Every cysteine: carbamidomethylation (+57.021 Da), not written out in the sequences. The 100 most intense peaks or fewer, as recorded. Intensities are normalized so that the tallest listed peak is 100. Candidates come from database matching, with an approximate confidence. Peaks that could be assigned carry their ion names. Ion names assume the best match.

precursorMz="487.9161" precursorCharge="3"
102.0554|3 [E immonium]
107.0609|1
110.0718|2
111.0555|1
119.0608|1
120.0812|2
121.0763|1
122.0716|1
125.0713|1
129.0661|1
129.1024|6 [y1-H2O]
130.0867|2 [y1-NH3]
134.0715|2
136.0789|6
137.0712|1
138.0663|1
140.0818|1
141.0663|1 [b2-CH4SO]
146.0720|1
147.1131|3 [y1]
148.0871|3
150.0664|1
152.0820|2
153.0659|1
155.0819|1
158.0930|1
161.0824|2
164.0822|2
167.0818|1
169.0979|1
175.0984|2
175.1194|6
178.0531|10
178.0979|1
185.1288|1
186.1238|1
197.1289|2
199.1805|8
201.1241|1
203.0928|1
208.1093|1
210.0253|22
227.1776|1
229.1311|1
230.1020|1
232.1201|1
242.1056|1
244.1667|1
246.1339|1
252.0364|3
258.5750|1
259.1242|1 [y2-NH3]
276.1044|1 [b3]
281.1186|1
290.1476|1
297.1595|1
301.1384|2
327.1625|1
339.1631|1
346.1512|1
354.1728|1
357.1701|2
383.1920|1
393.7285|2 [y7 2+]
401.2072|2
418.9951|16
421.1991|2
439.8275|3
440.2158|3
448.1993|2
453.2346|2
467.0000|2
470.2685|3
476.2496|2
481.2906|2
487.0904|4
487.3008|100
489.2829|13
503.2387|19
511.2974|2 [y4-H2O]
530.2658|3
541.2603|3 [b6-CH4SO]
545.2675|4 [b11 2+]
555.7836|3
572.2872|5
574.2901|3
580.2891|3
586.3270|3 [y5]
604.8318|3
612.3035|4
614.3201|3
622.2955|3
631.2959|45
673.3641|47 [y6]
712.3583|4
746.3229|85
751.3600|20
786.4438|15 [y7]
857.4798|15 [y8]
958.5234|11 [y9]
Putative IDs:
- M(+15.99)GAEVTAISGRPEK [very strong]
Chemical formula: C60H104N18O22S
Monoisotopic mass: 1460.7293 Da
Matched intensity: 20%
Protein match: alcohol dehydrogenase (NADP(+)) (CHLRE_14g623650v5, A0A2K3CY66)
Measured neutral mass: 1460.726 Da
Residues whose order the peaks leave open: M1-A3, E4-V5, G10-R11, P12-E13

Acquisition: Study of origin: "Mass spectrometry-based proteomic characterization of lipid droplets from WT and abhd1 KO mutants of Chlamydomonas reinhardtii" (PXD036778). Sample from Chlamydomonas reinhardtii. Conditions of this sample: material: isolated lipid droplets; treatment: nitrogen starvation; genotype: abhd1-1 knockout. The protein sample was treated with trypsin for digestion. Spectra from Q Exactive HF.